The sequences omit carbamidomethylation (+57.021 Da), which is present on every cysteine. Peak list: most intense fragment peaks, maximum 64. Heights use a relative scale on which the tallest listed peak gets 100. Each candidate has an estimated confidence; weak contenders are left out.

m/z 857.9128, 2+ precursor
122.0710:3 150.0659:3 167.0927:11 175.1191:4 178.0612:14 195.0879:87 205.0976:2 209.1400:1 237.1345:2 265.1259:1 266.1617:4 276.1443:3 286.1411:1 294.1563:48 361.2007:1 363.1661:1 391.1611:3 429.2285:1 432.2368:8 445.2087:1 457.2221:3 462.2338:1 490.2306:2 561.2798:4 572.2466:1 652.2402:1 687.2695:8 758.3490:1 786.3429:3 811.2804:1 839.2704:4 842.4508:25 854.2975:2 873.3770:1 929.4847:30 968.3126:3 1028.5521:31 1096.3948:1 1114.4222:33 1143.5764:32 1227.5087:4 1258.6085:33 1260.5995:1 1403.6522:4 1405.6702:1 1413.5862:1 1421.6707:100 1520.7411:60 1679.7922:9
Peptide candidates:
* GHVYDDVSPALEAWR | secure, 99%
Mods: none
Monoisotopic mass: 1713.8111 Da
Cleavages seen: 11 of 14
Protein: Claspin-like (LOC113498472, A0A7E5W171)
Protein positions: 1489-1503
Precursor neutral mass: 1713.811 Da
Explained peaks:
167.0927 → a2
175.1191 → y1
195.0879 → b2
209.1400 → HV-28 internal
237.1345 → HV internal
266.1617 → a3
276.1443 → b3-18
294.1563 → b3
361.2007 → y2
432.2368 → y3
457.2221 → b4
561.2798 → y4
572.2466 → b5
687.2695 → b6
758.3490 → a7
786.3429 → b7
842.4508 → y7
873.3770 → b8
929.4847 → y8
1028.5521 → y9
1143.5764 → y10
1258.6085 → y11
1403.6522 → y12-18
1421.6707 → y12
1520.7411 → y13

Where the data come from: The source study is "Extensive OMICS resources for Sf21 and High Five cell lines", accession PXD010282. Species listed for the study: Spodoptera frugiperda and Trichoplusia ni. Conditions of this sample: strain: High Five; material: cells; extract: tryptic peptides, high pH reversed-phase prefractionated; method: MaxQuant Andromeda peak list, HCD FTMS. The enzyme used for digestion was trypsin. Fragment m/z values are singly charged equivalents where a charge could be assigned, and as recorded otherwise.